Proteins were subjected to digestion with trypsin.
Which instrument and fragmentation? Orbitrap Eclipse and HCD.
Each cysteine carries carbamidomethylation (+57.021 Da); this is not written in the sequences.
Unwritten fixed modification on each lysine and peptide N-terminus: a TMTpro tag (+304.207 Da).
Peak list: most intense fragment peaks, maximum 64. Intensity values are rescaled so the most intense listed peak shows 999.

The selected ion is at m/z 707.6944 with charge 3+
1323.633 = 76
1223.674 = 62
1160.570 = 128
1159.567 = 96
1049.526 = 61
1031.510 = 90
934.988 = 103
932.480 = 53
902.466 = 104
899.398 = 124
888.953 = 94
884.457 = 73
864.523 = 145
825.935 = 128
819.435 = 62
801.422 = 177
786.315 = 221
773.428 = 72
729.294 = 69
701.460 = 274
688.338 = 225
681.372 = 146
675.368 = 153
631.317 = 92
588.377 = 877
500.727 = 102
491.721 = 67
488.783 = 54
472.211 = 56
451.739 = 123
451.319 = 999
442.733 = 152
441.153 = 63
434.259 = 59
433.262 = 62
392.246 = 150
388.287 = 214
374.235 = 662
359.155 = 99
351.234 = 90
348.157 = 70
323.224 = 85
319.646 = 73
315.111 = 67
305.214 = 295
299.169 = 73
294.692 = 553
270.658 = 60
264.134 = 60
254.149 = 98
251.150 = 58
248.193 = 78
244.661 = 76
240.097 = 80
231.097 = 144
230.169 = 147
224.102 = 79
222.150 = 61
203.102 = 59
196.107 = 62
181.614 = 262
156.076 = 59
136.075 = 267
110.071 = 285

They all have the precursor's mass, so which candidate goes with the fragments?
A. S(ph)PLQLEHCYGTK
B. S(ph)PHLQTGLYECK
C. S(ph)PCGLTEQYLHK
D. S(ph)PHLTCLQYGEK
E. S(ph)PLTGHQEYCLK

Candidate C.

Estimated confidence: very high
Annotated peaks: 110.071 -> immonium H, 136.075 -> immonium Y, 203.102 -> internal TE-CO, 231.097 -> internal TE, 251.150 -> internal LH, 294.692 -> y2++, 305.214 -> tag ion, 315.111 -> internal PCG, 351.234 -> y3++, 359.155 -> internal TEQ, 451.319 -> y1, 472.211 -> b1, 588.377 -> y2, 631.317 -> b3-H3PO4, 688.338 -> b4-H3PO4, 701.460 -> y3, 729.294 -> b3, 786.315 -> b4, 801.422 -> b5-H3PO4, 864.523 -> y4, 899.398 -> b5, 902.466 -> b6-H3PO4, 1031.510 -> b7-H3PO4, 1159.567 -> b8-H3PO4, 1160.570 -> b8-H3PO4 isotope